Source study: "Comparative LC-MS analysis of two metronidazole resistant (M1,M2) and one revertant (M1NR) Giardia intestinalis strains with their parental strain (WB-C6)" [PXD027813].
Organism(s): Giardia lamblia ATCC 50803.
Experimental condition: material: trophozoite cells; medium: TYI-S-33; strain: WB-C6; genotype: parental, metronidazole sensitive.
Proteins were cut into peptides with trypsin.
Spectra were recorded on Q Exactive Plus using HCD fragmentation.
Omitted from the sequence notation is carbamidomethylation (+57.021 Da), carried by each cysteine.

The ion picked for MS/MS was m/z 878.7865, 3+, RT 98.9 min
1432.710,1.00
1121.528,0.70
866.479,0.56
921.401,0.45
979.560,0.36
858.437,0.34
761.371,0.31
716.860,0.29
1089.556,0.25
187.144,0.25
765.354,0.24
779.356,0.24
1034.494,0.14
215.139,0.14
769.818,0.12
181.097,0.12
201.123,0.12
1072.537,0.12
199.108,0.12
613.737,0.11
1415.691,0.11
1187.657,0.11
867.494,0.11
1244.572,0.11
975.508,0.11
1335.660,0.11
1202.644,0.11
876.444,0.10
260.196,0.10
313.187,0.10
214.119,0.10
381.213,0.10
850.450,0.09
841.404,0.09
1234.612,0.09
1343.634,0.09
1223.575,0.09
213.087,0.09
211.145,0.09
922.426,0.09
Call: QAILEASYVNIPTISLCNSDANLK
Chance of being right: 99%
Lower-ranked matches: -
Modified residues: only the fixed ones | Formula: C114H188N30O39S | Mass error: +0.2 ppm | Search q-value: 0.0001 | From protein: Small ribosomal subunit protein uS2 (GL50803_7766, A8BE86) | Position in protein: 137-160 | Species: Giardia intestinalis
Peak annotations:
1432.71 → y13
1121.53 → y10
921.40 → y8
858.44 → b8-H2O
761.37 → y7
716.86 → y13²⁺
1089.56 → b10
187.14 → internal TI-CO
1034.49 → y9
215.14 → internal TI
181.10 → internal PT-H2O
201.12 → internal IS
1072.54 → b10-NH3
199.11 → internal PT
1415.69 → y13-NH3
975.51 → b9
1335.66 → y12
1202.64 → b11
876.44 → b8
260.20 → y2
313.19 → b3
214.12 → internal VN
1234.61 → y11
211.15 → internal IP